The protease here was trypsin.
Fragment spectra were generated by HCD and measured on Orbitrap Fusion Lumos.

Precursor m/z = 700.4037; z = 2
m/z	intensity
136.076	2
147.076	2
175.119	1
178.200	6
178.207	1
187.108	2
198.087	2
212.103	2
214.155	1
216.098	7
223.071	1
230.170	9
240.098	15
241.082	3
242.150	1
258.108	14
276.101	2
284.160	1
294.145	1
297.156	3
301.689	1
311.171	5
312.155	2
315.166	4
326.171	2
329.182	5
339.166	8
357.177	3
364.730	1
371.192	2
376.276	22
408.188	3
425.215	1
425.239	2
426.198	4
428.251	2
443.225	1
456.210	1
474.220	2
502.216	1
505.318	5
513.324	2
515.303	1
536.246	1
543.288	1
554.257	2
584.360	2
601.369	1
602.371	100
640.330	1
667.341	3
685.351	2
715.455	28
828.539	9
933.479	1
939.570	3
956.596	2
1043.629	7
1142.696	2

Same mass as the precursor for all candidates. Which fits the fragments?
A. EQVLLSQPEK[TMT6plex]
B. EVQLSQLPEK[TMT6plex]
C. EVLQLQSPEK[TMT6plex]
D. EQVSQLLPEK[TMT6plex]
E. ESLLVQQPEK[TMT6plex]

D = EQVSQLLPEK[TMT6plex]. How many b and y ions does each candidate match? 7 for A, 7 for B, 3 for C, 11 for D and 3 for E.

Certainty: confident
Identified fragments: y_1 at 376.28; y_2 at 505.32; y_3 at 602.37; y_4 at 715.46; y_5 at 828.54; y_6 at 956.60; y_7 at 1043.63; y_8 at 1142.70; b_2 at 258.11; b_3 at 357.18; b_6 at 685.35; y_3-H2O at 584.36; y_6-NH3 at 939.57; b_2-H2O at 240.10; b_2-NH3 at 241.08; b_3-H2O at 339.17; b_4-H2O at 426.20; b_5-H2O at 554.26; b_6-H2O at 667.34; a_3 at 329.18; internal-VS at 187.11; internal-SQ-H2O at 198.09; internal-QL-CO at 214.16; internal-SQ at 216.10; internal-QL at 242.15; internal-QVS-H2O at 297.16; internal-QVS at 315.17; internal-VSQL at 428.25; internal-QVSQ at 443.23; cleaved tag at 230.17